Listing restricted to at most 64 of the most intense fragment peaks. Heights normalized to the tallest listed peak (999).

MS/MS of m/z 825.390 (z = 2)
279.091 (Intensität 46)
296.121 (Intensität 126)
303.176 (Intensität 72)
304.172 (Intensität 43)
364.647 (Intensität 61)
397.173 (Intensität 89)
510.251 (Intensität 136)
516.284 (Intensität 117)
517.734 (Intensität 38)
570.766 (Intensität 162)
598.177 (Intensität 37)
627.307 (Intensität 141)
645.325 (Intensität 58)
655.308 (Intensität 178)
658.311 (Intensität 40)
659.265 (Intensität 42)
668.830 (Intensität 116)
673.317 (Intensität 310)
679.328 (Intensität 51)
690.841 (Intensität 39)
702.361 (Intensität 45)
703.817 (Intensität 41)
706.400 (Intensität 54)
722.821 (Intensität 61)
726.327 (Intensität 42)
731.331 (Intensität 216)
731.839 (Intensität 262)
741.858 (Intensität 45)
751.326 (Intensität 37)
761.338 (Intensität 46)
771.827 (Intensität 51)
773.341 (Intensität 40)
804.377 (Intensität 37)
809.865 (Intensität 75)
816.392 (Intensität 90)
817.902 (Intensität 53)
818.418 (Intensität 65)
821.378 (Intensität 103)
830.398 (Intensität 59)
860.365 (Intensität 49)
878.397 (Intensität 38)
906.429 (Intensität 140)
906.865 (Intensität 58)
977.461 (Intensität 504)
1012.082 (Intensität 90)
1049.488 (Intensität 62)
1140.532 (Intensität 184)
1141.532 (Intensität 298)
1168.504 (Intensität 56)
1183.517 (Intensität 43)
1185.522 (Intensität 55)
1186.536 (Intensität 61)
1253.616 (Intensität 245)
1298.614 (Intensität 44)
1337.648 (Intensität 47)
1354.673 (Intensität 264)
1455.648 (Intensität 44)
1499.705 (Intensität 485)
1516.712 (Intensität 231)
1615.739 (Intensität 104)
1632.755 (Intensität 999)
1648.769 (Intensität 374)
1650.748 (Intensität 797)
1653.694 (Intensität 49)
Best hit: RTVDEGYGVYLTYN (prob. 99%)
PTMs: none; Elemental formula: C74H108N18O25; Share of listed intensity explained: 38%; Backbone bonds with an ion: 8 of 13; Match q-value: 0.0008; Measured neutral mass: 1648.765 Da
Fragment ions:
296.12 y2
397.17 y3
510.25 y4
570.77 b10^2
627.31 b11^2
655.31 y5-H2O
658.31 b6
668.83 b12-H2O^2
673.32 y5
816.39 precursor-H2O^2
821.38 b7
878.40 b8
977.46 b9
1049.49 y9
1140.53 b10
1253.62 b11
1337.65 b12-NH3
1354.67 b12
1499.71 b13-H2O

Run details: The enzyme used for digestion was trypsin. Tandem mass spectra were obtained on timsTOF Pro by means of CID fragmentation.